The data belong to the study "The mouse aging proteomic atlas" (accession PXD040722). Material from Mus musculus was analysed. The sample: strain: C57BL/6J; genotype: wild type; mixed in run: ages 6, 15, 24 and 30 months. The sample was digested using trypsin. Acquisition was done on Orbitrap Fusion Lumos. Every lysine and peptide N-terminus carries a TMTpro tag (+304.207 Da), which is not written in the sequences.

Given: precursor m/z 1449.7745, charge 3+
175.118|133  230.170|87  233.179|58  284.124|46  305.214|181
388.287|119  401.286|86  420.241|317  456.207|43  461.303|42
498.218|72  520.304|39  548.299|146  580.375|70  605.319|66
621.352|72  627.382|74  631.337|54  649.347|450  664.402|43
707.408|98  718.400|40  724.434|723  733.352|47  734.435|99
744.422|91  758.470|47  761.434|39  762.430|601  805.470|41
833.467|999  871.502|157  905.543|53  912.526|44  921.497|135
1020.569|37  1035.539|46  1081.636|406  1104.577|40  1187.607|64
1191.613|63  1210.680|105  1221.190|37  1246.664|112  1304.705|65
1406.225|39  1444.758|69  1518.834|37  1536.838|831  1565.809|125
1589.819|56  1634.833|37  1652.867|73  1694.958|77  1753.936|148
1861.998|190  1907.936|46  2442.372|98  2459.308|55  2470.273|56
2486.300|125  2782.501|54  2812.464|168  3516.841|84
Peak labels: y1 +R at 175.12, y3 +LL at 401.29, y5 +PE at 627.38, y6 +P at 724.43, y7 +F at 871.50, y9 +PI at 1081.64, y10 +E at 1210.68, y13 +PTQ at 1536.84, y16 +PLD at 1862.00, y18²⁺ +FK at 1221.19, y21 +PED at 2782.50, b1 +D at 420.24, b2 +Q at 548.30, b3 +T at 649.35, b4 +I at 762.43, b5 +A at 833.47, b8 +PSS at 1104.58, b9 +S at 1191.61, b10 +L at 1304.71, b12 +FN at 1565.81, b17 at 2486.30, b20²⁺ +PLD at 1406.23, y6-NH3 at 707.41, y13-H2O at 1518.83, y14-NH3 at 1634.83, b3-H2O at 631.34, b4-H2O at 744.42, a2 at 520.30, a3 at 621.35, a4 at 734.44, a5 at 805.47, int(PTQE) at 456.21, int(FK) at 580.38, int(KPLD) at 758.47, int(PEDFK) at 921.50, whole tag at 305.21
Sequences that fit:
1) DQTIAPSSSLFNPEDFKPLDPTQEPIFPPELLR, probability 99%
Elemental formula: C187[13C]14H310N42[15N]4O60; Calculated monoisotopic mass: 4346.2971 Da; Precursor mass error: +1.0 ppm; Matched intensity: 78%; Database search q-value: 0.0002; Measured neutral mass: 4346.302 Da; Order not fixed by the main ion series: P6-S8, F11-N12, P13-D15, F16-K17, P18-D20, P21-Q23, P25-I26, P29-E30